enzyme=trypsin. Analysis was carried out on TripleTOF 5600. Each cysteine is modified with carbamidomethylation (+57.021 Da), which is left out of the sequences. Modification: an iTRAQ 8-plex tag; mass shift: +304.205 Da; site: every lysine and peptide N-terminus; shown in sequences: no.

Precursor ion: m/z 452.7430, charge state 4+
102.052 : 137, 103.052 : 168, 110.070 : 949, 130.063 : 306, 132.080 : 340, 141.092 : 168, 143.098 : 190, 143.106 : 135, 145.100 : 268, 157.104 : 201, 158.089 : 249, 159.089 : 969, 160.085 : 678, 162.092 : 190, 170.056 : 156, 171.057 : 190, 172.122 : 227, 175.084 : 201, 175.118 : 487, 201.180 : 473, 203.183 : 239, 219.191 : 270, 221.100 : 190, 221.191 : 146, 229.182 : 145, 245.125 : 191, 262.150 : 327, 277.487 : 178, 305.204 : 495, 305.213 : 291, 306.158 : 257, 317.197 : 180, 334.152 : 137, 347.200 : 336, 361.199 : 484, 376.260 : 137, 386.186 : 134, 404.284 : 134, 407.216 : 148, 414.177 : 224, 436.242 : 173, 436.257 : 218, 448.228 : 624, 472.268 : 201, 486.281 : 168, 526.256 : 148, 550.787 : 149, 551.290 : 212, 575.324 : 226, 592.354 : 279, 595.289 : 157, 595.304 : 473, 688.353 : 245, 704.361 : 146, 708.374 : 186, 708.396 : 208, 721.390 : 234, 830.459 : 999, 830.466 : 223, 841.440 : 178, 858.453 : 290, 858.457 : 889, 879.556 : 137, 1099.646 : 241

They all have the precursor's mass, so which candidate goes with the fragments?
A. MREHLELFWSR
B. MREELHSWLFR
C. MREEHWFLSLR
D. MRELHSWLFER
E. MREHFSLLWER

A

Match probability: 0.99
Fragment annotation: 175.12 -> y1, 262.15 -> y2, 448.23 -> y3, 595.30 -> y4, 708.37 -> y5, 436.26 -> b1, 592.35 -> b2, 721.39 -> b3, 361.20 -> b3^2, 858.46 -> b4, 486.28 -> b5^2, 550.79 -> b6^2, 245.13 -> y2-17, 575.32 -> b2-17, 704.36 -> b3-17, 841.44 -> b4-17, 830.46 -> a4, 110.07 -> imm. H, 159.09 -> imm. W, 305.21 -> whole tag